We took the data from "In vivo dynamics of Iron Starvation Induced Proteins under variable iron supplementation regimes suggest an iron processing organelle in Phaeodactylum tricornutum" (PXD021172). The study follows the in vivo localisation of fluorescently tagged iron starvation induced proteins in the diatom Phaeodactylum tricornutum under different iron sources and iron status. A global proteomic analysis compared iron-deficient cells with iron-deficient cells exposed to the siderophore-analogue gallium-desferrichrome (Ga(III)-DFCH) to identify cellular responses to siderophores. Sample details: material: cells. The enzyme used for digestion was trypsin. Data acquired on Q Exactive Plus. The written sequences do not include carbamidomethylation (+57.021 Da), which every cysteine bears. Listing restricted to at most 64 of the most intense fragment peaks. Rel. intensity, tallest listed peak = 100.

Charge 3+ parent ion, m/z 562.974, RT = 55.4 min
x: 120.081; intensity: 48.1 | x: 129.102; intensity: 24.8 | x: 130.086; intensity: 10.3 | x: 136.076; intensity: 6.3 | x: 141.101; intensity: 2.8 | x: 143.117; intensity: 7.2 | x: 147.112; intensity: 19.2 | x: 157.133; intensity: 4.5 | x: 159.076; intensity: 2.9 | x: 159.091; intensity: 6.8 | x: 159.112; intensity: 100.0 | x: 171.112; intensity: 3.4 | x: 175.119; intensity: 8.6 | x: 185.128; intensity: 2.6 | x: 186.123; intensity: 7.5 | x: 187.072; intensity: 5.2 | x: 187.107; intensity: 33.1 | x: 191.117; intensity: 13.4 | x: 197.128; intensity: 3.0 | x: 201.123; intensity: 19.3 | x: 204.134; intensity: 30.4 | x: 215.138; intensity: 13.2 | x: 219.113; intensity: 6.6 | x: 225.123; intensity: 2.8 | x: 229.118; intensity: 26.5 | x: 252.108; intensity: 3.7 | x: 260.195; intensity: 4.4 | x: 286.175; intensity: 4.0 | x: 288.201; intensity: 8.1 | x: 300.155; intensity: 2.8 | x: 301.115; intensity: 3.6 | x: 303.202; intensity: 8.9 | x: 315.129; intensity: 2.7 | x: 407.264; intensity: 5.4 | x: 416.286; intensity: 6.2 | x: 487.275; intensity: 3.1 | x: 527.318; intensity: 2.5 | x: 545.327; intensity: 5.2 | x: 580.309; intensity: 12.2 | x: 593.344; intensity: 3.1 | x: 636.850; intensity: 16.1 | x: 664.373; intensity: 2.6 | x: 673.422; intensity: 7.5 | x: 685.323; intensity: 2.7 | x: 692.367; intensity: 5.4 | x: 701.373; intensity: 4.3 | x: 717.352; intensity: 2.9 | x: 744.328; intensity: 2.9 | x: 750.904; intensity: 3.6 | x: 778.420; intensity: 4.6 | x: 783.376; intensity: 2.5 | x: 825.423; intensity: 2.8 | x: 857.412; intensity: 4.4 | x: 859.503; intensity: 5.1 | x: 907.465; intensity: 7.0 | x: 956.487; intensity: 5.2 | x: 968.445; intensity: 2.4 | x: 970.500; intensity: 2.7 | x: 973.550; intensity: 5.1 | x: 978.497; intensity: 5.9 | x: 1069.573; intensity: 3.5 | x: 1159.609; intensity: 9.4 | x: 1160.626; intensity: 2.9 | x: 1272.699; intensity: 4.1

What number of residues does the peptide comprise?
15 residues in total.

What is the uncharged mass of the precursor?
From (m/z − 1.00728) × 3 we get 1685.900 Da.

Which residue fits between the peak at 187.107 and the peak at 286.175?
Spacing 99.068 -> valine (V), residue mass 99.068.

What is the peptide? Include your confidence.
SVVELGENWKELVGK
Match probability: 0.99

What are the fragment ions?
{"y1-H2O+": 129.10, "y1-NH3+": 130.09, "int(LG-CO)": 143.12, "y1+": 147.11, "int(GE-CO)": 159.08, "imm. W": 159.09, "a2+": 159.11, "int(LG)": 171.11, "y2-H2O+": 186.12, "int(GE)": 187.07, "b2+": 187.11, "int(VE-CO)": 201.12, "y2+": 204.13, "int(VE)": 229.12, "b3+": 286.18, "int(ELG)": 300.16, "int(GEN)": 301.12, "y3+": 303.20, "y4+": 416.29, "y8++": 487.28, "y5-H2O+": 527.32, "y5+": 545.33, "y10++": 580.31, "y11++": 636.85, "y6+": 673.42, "y12-H2O++": 692.37, "y12++": 701.37, "y13++": 750.90, "y7+": 859.50, "y8+": 973.55, "y10+": 1159.61, "y11+": 1272.70}

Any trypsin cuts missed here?
1, after K10.

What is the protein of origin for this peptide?
Dihydrolipoamide acetyltransferase component of pyruvate dehydrogenase complex (DHLTA_3, B7GDA9), residues 361 to 375; it is shared, with other genes numbering 1.

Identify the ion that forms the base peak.
That's a2+ at m/z 159.112, in other words the first 2 residues (SV), charge 1+, minus CO.